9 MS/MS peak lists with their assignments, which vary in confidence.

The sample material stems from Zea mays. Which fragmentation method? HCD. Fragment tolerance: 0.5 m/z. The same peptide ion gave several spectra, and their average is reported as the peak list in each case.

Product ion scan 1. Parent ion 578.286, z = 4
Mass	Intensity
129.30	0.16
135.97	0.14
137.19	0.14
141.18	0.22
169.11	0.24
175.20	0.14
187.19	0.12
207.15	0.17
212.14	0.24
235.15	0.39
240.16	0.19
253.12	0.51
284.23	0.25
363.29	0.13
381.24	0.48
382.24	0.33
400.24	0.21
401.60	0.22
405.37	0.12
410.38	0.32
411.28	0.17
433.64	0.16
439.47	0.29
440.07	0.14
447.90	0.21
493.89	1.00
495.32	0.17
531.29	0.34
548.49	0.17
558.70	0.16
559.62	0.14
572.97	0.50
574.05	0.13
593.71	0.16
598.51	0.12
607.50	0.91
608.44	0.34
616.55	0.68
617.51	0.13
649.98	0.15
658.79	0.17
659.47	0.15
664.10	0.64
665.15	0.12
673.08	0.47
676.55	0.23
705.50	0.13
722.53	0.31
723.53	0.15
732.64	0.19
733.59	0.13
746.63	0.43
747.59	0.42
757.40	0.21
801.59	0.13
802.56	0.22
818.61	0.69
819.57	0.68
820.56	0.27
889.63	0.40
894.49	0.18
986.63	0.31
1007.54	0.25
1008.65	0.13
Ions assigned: 284.23: y2; 381.24: y3; 495.32: y4; 608.44: y5; 722.53: y6; 819.57: y7; 410.38: y7(2+); 253.12: b2; 400.24: b3; 531.29: b4; 757.40: b6; 894.49: b7; 447.90: b7(2+); 1007.54: b8; 572.97: b9(2+); 616.55: b10(2+); 673.08: b11(2+); 746.63: b12(2+); 363.29: y3-H2O; 705.50: y6-NH3; 235.15: b2-H2O; 607.50: b10-H2O(2+); 664.10: b11-H2O(2+); 723.53: y6+i; 820.56: y7+i; 1008.65: b8+i
Plausible peptides: {"HDFMPEHIHSLFPNLNPHK": "high, 99%"}
Modified residues: none

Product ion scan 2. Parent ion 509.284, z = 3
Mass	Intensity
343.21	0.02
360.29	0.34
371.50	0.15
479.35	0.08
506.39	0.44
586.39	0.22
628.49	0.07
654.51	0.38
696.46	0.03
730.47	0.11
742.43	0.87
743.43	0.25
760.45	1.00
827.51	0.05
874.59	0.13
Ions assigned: 506.39: y4; 586.39: b6; 760.45: b8; 654.51: y12-H2O(2+); 742.43: b8-H2O; 743.43: b8-H2O+i
Plausible peptides: {"ISRGDGSSIFVLFK": "low, 60%"}

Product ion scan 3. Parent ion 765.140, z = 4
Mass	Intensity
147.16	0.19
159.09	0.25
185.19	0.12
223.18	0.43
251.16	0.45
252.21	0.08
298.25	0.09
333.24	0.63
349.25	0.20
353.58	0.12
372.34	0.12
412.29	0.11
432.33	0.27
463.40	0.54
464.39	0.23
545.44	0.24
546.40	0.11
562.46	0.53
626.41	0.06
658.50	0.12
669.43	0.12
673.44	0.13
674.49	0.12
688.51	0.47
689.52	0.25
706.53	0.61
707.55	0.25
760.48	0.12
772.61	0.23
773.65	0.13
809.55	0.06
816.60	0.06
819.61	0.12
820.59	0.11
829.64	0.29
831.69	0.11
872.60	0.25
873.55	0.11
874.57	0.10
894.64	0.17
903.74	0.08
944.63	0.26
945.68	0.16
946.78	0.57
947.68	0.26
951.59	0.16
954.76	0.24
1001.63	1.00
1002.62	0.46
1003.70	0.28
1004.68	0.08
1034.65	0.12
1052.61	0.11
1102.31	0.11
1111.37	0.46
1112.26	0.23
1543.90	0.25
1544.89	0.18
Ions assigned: 147.16: y1; 333.24: y2; 432.33: y3; 545.44: y4; 658.50: y5; 829.64: y7; 944.63: y8; 1001.63: y9; 1543.90: y14; 946.78: y17(2+); 669.43: y18(3+); 1111.37: y21(2+); 251.16: b2; 463.40: b4; 562.46: b5; 706.53: b7; 894.64: b9; 951.59: b10; 1052.61: b11; 1102.31: y21-H2O(2+); 688.51: b7-H2O; 819.61: b8-H2O; 1034.65: b11-H2O; 954.76: b19-H2O(2+); 223.18: a2; 809.55: a8; 772.61: y6 or y14(2+); 159.09: imm W; 464.39: b4+i; 546.40: y4+i; 707.55: b7+i; 945.68: y8+i; 1002.62: y9+i; 1544.89: y14+i
Plausible peptides: {"HIVLVGSMGGTNPNHPLNSMGN(+0.98)GNILVWK": "fairly high, 90%", "HIVLVGSMGGTNPNHPLNSMGNGN(+0.98)ILVWK": "very low, 10%"}
Localization is not certain.
Modified residues: deamidation on N22

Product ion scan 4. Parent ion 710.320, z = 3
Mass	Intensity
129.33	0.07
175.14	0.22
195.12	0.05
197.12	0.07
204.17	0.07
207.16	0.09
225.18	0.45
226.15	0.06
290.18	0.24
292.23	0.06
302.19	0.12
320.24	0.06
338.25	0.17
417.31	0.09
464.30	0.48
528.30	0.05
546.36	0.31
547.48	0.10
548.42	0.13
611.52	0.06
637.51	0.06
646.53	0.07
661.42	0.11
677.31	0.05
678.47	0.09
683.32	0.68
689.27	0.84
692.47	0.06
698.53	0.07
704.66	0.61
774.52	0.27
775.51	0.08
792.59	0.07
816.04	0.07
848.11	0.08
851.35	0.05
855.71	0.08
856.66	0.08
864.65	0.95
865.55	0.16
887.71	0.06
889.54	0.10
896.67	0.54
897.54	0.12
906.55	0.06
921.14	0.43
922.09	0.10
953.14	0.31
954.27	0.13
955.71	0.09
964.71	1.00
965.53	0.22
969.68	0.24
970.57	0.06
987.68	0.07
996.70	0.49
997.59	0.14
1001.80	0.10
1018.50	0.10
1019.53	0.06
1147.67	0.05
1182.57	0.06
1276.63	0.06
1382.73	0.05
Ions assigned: 175.14: y1; 417.31: y3; 546.36: y4; 661.42: y5; 889.54: y7; 1018.50: y8; 1147.67: y9; 1276.63: y10; 896.67: y14(2+); 953.14: y15(2+); 996.70: y16(2+); 225.18: b2; 338.25: b3; 678.47: b11(2+); 792.59: b13(2+); 528.30: y4-H2O; 987.68: y16-H2O(2+); 207.16: b2-H2O; 320.24: b3-H2O; 197.12: a2; 774.52: y6 or y12(2+); 848.11: y13(2+) or b14-H2O(2+); 704.66: precursor-H2O(3+); 547.48: y4+i; 1019.53: y8+i
Plausible peptides: {"HSIPM(+15.99)RDEEEDIDEIER": "high, 99%"}
Modified residues: oxidation on M5

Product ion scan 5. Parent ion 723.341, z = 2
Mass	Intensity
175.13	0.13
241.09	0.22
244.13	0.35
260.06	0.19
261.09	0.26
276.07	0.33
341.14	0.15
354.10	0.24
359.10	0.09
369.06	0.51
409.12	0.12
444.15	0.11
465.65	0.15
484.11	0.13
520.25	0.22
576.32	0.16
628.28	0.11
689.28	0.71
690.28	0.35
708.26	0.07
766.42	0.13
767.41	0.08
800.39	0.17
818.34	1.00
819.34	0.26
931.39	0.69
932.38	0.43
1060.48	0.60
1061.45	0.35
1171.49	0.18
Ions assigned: 276.07: y2; 689.28: y6; 818.34: y7; 931.39: y8; 1060.48: y9; 628.28: b6; 1171.49: y10-NH3; 369.06: b4-NH3; 800.39: y7-H2O or a8; 690.28: y6+i; 819.34: y7+i; 932.38: y8+i; 1061.45: y9+i
Plausible peptides: {"GAEQELEAVNEEK": "fairly high, 90%"}
Modified residues: none

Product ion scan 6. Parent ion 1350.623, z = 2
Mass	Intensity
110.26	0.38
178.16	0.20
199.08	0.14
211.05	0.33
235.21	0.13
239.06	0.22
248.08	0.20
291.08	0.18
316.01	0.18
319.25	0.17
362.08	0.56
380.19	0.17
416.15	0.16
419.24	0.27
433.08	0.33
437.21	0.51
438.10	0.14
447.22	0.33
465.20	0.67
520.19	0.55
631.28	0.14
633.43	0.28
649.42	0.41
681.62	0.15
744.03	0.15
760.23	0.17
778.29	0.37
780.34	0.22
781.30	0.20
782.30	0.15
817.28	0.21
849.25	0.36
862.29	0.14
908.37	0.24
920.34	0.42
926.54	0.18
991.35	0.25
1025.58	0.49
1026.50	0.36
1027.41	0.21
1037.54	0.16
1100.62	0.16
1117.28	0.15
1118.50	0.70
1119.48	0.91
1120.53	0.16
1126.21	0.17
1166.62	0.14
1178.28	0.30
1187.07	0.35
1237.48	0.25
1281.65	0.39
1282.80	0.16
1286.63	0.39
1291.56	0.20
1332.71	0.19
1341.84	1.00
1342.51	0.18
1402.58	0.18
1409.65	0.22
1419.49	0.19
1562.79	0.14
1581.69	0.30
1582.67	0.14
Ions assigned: 248.08: y2; 362.08: y3; 433.08: y4; 520.19: y5; 649.42: y6; 778.29: y7; 849.25: y8; 920.34: y9; 991.35: y10; 1119.48: y12; 1291.56: y14; 1419.49: y15; 1118.50: y22(2+); 1187.07: y23(2+); 1237.48: y24(2+); 465.20: b4; 633.43: b6; 780.34: b7; 908.37: b8; 1037.54: b9; 1166.62: b10; 1281.65: b11; 1409.65: b12; 1581.69: b14; 926.54: b18(2+); 416.15: y4-NH3; 631.28: y6-H2O; 760.23: y7-H2O; 1402.58: y15-NH3; 447.22: b4-H2O; 199.08: a2; 437.21: a4; 1341.84: precursor-H2O(2+); 1342.51: precursor-NH3(2+); 1120.53: y12+i; 1282.80: b11+i; 1582.67: b14+i
Plausible peptides: {"ILTHPAFQEEDQGDGAAAAEESANTK": "high, 99%"}
Modified residues: none

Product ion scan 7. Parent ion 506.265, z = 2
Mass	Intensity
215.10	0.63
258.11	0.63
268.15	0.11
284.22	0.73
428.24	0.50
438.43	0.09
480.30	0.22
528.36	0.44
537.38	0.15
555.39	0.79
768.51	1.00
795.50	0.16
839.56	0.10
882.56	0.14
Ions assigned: 284.22: y2; 555.39: y5; 768.51: y8; 839.56: y9; 480.30: y4-H2O; 537.38: y5-H2O
Plausible peptides: {"GDAAAAGTLHK": "fairly high, 90%"}
Modified residues: none

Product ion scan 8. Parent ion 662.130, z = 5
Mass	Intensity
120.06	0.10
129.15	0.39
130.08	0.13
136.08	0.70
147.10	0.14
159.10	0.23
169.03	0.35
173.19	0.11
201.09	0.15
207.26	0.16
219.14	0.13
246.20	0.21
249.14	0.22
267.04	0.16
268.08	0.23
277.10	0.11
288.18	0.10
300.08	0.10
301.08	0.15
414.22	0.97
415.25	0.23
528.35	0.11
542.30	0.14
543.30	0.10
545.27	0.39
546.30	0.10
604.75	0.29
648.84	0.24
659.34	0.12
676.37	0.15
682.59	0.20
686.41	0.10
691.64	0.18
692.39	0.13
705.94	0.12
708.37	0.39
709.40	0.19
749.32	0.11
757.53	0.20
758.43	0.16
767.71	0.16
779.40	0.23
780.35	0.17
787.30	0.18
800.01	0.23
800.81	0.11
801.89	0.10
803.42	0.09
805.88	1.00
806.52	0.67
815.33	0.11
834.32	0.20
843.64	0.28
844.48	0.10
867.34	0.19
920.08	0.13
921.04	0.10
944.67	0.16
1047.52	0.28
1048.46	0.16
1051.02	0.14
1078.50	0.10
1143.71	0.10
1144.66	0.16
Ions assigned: 147.10: y1; 246.20: y2; 414.22: y4; 545.27: y5; 708.37: y6; 779.40: y7; 803.42: y14(2+); 528.35: b4; 787.30: b6; 648.84: b11(2+); 920.08: b15(2+); 805.88: b20(3+); 129.15: y1-H2O; 136.08: imm Y; 159.10: imm W; 415.25: y4+i; 546.30: y5+i; 709.40: y6+i
Plausible peptides: {"KWNVC(+57.02)VIGSHDLYEHPHINDLAYMPAVK": "high, 99%"}
Modified residues: carbamidomethylation on C5

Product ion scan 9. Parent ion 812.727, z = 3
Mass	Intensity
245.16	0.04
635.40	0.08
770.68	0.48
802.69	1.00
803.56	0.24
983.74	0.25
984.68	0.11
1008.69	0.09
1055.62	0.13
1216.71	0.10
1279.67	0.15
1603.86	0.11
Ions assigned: 1055.62: y8; 1279.67: y10; 1603.86: y14; 802.69: y14(2+); 983.74: y17(2+); 1216.71: a12
Plausible peptides: {"GIWNFTNPGAVSHNEILEM(+15.99)YK": "low, 60%"}